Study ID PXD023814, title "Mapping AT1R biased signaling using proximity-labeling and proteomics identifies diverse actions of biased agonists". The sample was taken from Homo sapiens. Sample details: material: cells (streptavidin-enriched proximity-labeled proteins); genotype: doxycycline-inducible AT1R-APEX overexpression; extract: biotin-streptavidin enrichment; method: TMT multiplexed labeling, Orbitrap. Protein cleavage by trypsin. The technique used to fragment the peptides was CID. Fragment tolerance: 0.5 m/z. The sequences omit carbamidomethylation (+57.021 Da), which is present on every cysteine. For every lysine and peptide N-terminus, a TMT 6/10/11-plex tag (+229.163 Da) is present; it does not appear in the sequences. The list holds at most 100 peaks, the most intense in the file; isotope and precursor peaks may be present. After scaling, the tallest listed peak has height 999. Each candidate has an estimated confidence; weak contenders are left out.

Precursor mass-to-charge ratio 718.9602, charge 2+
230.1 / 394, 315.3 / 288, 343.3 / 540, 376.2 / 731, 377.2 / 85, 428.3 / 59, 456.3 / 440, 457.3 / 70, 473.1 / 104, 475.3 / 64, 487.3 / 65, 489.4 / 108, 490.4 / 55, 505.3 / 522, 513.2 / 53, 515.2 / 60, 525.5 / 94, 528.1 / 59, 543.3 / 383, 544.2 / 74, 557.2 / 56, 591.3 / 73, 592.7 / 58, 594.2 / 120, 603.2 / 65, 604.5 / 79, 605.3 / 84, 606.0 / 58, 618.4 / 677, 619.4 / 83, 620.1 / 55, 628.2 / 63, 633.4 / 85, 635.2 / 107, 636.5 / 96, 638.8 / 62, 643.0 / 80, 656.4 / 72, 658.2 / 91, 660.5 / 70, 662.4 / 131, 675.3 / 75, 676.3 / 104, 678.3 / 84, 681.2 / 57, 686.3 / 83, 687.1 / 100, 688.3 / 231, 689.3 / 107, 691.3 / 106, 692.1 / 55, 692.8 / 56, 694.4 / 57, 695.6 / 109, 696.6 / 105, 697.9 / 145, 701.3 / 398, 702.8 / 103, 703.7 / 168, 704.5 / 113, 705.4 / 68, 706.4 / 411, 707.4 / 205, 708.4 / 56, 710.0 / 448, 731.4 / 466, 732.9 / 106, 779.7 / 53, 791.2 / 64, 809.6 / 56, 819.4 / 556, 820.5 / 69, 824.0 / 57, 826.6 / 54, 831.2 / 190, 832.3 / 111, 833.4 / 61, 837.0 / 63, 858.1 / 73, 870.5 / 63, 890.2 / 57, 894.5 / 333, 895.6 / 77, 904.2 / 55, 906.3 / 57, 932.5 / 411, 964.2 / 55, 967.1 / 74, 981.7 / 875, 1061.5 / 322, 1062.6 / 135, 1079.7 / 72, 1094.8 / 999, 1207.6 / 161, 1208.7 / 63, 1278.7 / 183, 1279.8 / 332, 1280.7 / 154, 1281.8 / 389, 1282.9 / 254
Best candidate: ILSYLLEK (prob. 98%)
Mods: only the fixed ones | Calculated mass: 1435.9056 Da | Explained intensity: 57% | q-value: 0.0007
Peak assignments: 376.2 -> y1; 505.3 -> y2; 618.4 -> y3; 731.4 -> y4; 894.5 -> y5; 981.7 -> y6; 1094.8 -> y7; 343.3 -> b1; 456.3 -> b2; 543.3 -> b3; 706.4 -> b4; 819.4 -> b5; 932.5 -> b6; 1061.5 -> b7; 487.3 -> y2-H2O; 688.3 -> b4-H2O; 315.3 -> a1; 428.3 -> a2; 710.0 -> precursor-H2O^2; 377.2 -> y1 13C; 457.3 -> b2 13C; 544.2 -> b3 13C; 619.4 -> y3 13C; 689.3 -> b4-H2O 13C; 707.4 -> b4 13C; 820.5 -> b5 13C; 895.6 -> y5 13C; 1062.6 -> b7 13C